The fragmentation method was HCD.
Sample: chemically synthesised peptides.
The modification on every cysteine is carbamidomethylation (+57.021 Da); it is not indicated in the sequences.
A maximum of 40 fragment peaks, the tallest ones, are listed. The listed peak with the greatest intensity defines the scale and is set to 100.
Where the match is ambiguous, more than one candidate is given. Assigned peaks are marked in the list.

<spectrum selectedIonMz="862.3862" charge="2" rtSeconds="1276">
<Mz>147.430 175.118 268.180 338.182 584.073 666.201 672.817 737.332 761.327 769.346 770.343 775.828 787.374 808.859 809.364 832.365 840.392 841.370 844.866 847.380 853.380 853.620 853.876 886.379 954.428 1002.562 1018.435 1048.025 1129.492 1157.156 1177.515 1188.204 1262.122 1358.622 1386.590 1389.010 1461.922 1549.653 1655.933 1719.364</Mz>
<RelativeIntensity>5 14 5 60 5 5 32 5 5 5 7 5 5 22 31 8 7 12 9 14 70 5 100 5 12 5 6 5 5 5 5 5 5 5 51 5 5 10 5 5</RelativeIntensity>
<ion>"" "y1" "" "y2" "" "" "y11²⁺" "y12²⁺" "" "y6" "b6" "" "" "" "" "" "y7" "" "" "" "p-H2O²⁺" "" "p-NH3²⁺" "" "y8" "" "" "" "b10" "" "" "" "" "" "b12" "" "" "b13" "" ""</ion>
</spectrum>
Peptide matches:
#1 YSESFRNASSQEYR - 0.99
Elemental formula: C73H106N22O27
Monoisotopic mass: 1722.7598 Da
Bonds covered: 8 of 13